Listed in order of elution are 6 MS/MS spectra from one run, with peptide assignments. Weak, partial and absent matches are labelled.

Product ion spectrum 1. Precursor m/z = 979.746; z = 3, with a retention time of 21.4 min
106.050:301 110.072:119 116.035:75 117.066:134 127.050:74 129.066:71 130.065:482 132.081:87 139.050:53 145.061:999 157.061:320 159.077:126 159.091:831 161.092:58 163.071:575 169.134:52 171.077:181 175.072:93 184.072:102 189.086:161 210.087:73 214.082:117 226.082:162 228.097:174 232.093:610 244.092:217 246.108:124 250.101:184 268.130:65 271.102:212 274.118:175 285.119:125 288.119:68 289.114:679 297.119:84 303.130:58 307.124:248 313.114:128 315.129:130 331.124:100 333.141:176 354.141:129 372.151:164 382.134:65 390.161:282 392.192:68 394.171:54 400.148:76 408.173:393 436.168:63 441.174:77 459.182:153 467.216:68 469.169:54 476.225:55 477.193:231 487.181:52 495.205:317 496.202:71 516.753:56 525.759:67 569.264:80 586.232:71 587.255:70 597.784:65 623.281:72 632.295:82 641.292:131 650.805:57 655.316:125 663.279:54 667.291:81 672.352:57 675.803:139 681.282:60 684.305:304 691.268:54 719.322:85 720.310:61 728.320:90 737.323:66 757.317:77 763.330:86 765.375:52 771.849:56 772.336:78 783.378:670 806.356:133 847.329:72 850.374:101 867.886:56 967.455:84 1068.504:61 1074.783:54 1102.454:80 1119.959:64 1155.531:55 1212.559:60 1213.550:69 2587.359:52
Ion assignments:
106.050 y1
163.071 y2
250.101 y3
307.124 y4
408.173 y5
495.205 y6
681.282 y7
655.316 b6
783.378 b7
392.192 b7^2
967.455 b9
1068.504 b10
1155.531 b11
1212.559 b12
737.323 b15^2
867.886 b18^2
145.061 y2-H2O
232.093 y3-H2O
289.114 y4-H2O
390.161 y5-H2O
477.193 y6-H2O
663.279 y7-H2O
765.375 b7-H2O
525.759 b10-H2O^2
569.264 b11-H2O^2
597.784 b12-H2O^2
641.292 b13-H2O^2
728.320 b15-H2O^2
771.849 b16-H2O^2
772.336 b16-NH3^2
1119.959 b24-H2O^2
169.134 a2
157.061 internal-SS-H2O
159.077 internal-GT
161.092 internal-ST-CO
171.077 internal-ST-H2O
175.072 internal-SS
189.086 internal-ST
228.097 internal-TSG-H2O
246.108 internal-TSG
274.118 internal-SW
303.130 internal-TGSG
333.141 internal-STSG
684.305 internal-PGTHYQ
110.072 imm(H)
159.091 imm(W)
Top hit: VPGTHYQPSTSGSSSSSSSSSSSSWSTGSGS
Match confidence: 99%
Alternative assignments: nothing close
Modified residues: none
Explained intensity: 65%
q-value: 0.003
From protein: Fibrinogen alpha chain (LOC106578169, A0A1S3N9Y0)
Peptide ends: one end was not made by the enzyme
Order not shown by the fragments: V1-Y6, P8-S9

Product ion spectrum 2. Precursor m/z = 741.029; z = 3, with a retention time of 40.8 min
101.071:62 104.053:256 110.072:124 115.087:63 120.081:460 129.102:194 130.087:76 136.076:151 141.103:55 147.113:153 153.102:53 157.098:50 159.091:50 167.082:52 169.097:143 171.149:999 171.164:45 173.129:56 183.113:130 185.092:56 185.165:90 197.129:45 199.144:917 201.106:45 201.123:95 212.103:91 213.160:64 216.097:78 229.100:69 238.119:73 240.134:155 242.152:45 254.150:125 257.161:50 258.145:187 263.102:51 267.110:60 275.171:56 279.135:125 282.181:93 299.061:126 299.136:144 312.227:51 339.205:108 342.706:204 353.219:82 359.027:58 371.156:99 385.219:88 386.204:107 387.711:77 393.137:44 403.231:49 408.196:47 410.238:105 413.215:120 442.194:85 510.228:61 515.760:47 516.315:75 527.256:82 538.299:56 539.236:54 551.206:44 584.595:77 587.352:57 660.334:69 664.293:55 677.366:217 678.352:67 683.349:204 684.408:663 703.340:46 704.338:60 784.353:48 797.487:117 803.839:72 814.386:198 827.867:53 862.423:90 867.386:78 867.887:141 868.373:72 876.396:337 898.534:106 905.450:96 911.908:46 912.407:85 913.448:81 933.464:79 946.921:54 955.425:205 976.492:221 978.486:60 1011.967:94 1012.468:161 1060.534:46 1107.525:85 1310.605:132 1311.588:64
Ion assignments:
147.113 y1
413.215 y3
527.256 y4
683.349 y6
814.386 y7
913.448 y8
1060.534 y9
784.353 y14^2
827.867 y15^2
876.396 y16^2
911.908 y17^2
955.425 y18^2
1011.967 y19^2
199.144 b2
312.227 b3
862.423 b9
933.464 b10
129.102 y1-H2O
130.087 y1-NH3
258.145 y2-H2O
510.228 y4-NH3
867.386 y16-H2O^2
867.887 y16-NH3^2
946.921 y18-NH3^2
171.149 a2
141.103 internal-AP-CO
157.098 internal-GV
167.082 internal-PS-H2O
169.097 internal-AP
173.129 internal-IS-CO
183.113 internal-IS-H2O
185.092 internal-PS
185.165 internal-VI-CO
201.106 internal-PM-CO
201.123 internal-IS
213.160 internal-VI
229.100 internal-PM
267.110 internal-HE
393.137 internal-PSAD[Cation:Na]
408.196 internal-GVNH
104.053 imm(M)
110.072 imm(H)
120.081 imm(F)
912.407 y17^2 M+1
1012.468 y19^2 M+1
Top hit: VVISAPSADAPMFVMGVNHEK with a sodium ion in place of a proton (+21.982 Da) (unlocalised)
Match confidence: 90%
Alternative assignments: nothing close

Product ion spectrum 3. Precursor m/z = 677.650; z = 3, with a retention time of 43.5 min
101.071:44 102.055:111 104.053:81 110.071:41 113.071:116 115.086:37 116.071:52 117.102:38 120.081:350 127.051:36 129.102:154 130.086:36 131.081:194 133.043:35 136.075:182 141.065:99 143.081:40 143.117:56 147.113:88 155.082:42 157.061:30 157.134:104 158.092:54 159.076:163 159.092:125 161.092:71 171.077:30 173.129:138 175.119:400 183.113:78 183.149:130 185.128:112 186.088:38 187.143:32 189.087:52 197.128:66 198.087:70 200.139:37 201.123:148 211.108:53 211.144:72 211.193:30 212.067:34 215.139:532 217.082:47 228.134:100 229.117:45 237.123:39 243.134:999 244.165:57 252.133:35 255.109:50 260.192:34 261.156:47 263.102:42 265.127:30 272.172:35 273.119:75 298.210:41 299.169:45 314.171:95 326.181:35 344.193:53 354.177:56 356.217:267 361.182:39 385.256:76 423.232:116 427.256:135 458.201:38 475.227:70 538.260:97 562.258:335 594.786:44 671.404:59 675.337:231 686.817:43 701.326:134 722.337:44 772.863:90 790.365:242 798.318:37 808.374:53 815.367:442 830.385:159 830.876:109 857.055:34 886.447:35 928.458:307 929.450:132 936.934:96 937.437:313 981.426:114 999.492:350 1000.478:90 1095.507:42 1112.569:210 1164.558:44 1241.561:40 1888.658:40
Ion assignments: none
Top hit: no reliable match

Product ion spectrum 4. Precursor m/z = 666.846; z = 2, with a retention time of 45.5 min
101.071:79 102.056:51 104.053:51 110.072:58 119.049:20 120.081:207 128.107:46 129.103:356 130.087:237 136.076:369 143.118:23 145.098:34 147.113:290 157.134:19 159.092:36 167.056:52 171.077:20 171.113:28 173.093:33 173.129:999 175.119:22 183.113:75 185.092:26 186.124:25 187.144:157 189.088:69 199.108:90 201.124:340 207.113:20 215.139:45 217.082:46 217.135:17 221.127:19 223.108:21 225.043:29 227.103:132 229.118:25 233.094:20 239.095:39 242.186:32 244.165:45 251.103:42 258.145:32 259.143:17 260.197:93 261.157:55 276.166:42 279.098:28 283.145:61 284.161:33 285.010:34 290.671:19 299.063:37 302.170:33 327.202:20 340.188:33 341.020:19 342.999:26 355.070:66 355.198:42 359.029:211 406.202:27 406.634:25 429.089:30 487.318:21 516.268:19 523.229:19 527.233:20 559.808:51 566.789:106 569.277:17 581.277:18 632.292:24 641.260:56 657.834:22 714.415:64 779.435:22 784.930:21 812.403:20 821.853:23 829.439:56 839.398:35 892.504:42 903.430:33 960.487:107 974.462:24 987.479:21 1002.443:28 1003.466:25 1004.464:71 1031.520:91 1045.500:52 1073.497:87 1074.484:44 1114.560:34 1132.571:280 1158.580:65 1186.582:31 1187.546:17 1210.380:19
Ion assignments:
147.113 y1
260.197 y2
829.439 y7
960.487 y8
1031.520 y9
516.268 y9^2
1132.571 y10
566.789 y10^2
201.124 b2
302.170 b3
641.260 b6
839.398 b8
1073.497 b10
1186.582 b11
129.103 y1-H2O
130.087 y1-NH3
242.186 y2-H2O
1114.560 y10-H2O
183.113 b2-H2O
284.161 b3-H2O
355.198 b4-H2O
173.129 a2
1045.500 a10
1158.580 a11
145.098 internal-TA-CO
173.093 internal-TA
104.053 imm(M)
136.076 imm(Y)
Top hit: TVTAMDVVYALK, carrying a sodium ion in place of a proton (+21.982 Da) at an undetermined site
Match confidence: 90%
Alternative assignments: nothing close
From protein: Histone H3-like (LOC123725508, A0ABM3CL76)

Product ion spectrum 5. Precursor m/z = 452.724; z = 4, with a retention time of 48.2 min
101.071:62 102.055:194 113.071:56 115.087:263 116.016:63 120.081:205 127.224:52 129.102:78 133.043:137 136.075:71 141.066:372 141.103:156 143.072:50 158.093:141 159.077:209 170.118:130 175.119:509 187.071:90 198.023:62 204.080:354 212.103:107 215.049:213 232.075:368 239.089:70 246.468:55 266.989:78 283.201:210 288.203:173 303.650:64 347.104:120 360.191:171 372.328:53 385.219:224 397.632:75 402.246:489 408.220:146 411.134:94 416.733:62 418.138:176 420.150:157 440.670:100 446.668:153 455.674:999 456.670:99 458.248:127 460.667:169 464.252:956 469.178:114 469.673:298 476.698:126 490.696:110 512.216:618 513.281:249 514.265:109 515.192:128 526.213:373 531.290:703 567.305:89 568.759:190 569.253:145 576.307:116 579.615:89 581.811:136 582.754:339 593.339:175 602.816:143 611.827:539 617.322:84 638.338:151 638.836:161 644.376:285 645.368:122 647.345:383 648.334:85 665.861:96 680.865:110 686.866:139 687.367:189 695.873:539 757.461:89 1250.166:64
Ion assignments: none
Top hit: none found

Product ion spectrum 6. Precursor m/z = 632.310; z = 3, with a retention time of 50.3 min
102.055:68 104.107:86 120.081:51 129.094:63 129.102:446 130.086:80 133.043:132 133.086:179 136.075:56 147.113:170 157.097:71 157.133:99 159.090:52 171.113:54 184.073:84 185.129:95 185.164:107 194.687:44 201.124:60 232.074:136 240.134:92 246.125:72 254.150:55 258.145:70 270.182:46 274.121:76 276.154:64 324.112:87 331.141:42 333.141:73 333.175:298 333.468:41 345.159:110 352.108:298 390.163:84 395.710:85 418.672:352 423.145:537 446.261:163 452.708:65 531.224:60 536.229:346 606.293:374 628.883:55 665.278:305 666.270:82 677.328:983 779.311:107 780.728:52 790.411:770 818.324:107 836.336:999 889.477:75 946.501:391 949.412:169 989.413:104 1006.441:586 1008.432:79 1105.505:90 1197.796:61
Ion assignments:
147.113 y1
276.154 y2
333.175 y3
446.261 y4
606.293 y5
677.328 y6
790.411 y7
395.710 y7^2
889.477 y8
946.501 y9
352.108 b3
423.145 b4
536.229 b5
665.278 b6
333.141 b6^2
779.311 b7
390.163 b7^2
836.336 b8
418.672 b8^2
949.412 b9
1006.441 b10
1105.505 b11
129.102 y1-H2O
130.086 y1-NH3
258.145 y2-H2O
818.324 b8-H2O
989.413 b10-NH3
324.112 a3
157.097 internal-GV
157.133 internal-AL-CO
171.113 internal-GL
185.129 internal-AL
232.074 internal-AC[Carbamidomethyl]
246.125 internal-C[Carbamidomethyl]I-CO
270.182 internal-LGV
274.121 internal-C[Carbamidomethyl]I
331.141 internal-C[Carbamidomethyl]IG
345.159 internal-IAC[Carbamidomethyl]
102.055 imm(E)
133.043 imm(C(cam))
Top hit: C[Pyro-carbamidomethyl]AHALENGLGVIAC[Carbamidomethyl]IGEK
Match confidence: 70%
Alternative assignments: nothing close

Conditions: The sample originates from Salmo salar. Sample details: material: blood serum. Digested with trypsin. Measured on Q Exactive (HCD).